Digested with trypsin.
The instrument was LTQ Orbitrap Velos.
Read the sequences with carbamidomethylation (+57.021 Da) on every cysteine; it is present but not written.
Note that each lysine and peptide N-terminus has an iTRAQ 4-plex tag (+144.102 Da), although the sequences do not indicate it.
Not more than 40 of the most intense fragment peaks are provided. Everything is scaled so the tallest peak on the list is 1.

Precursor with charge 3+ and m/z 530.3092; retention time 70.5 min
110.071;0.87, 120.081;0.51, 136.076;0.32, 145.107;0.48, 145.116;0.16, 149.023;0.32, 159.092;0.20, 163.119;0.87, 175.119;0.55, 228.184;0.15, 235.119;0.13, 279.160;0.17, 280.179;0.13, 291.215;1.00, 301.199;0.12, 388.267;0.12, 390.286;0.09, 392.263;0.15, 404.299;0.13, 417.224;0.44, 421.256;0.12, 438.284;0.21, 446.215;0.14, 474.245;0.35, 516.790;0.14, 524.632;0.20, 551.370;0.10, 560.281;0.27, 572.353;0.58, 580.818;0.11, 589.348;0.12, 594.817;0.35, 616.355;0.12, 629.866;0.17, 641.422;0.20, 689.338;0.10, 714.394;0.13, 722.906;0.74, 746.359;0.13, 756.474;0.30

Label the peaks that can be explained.
| m/z | ion |
|---|---|
| 159.092 | immonium W |
| 175.119 | y1 |
| 417.224 | b4(2+) |
| 446.215 | b2 |
| 474.245 | b5(2+) |
| 524.632 | precursor-17(3+) |
| 572.353 | y8(2+) |
| 594.817 | b7(2+) |
| 629.866 | y9(2+) |
| 756.474 | y6 |

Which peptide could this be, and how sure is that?
WDKDNLQILR (firm, 98%)